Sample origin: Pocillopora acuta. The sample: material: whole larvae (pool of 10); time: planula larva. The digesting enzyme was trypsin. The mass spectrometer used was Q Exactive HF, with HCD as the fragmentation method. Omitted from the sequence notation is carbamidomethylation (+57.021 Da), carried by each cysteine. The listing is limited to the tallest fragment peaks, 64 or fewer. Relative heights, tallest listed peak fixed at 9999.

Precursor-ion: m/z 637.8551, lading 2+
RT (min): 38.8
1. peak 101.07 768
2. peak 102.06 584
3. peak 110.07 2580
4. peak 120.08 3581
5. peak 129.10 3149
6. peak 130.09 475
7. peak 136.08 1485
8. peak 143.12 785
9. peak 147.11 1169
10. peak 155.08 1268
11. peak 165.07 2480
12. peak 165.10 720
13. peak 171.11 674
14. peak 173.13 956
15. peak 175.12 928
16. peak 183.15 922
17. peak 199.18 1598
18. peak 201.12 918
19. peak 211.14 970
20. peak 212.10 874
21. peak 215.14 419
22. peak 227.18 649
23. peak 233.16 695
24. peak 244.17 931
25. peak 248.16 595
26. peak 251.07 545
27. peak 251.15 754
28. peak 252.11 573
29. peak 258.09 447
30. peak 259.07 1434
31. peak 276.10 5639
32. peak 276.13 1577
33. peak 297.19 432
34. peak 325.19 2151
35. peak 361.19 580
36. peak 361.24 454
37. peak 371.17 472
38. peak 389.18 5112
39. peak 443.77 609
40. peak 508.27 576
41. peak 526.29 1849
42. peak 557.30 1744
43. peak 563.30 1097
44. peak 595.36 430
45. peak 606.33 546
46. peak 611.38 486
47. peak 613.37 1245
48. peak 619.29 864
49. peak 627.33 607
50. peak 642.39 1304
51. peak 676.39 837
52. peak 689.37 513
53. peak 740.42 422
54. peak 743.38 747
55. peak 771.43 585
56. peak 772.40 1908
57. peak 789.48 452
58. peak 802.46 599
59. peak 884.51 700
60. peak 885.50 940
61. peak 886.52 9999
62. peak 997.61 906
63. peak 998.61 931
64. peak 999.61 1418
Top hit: M[Oxidation]QIPLLSDITK (99%)
Elemental formula: C56H99N13O18S; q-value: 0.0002; Precursor neutral mass: 1273.696 Da
Matched peaks: 147.11 is y1 +K, 248.16 is y2 +T, 361.24 is y3 +I, 563.30 is y5 +SD, 676.39 is y6 +L, 789.48 is y7 +L, 886.52 is y8 +P, 443.77 is y8²⁺, 999.61 is y9 +I, 276.10 is b2 +M[Oxidation]Q, 389.18 is b3 +I, 129.10 is y1-H2O, 130.09 is y1-NH3, 212.10 is b2-CH4SO, 258.09 is b2-H2O, 259.07 is b2-NH3, 325.19 is b3-CH4SO, 371.17 is b3-H2O, 361.19 is a3, 526.29 is int. PLLSD, 101.07 is imm. Q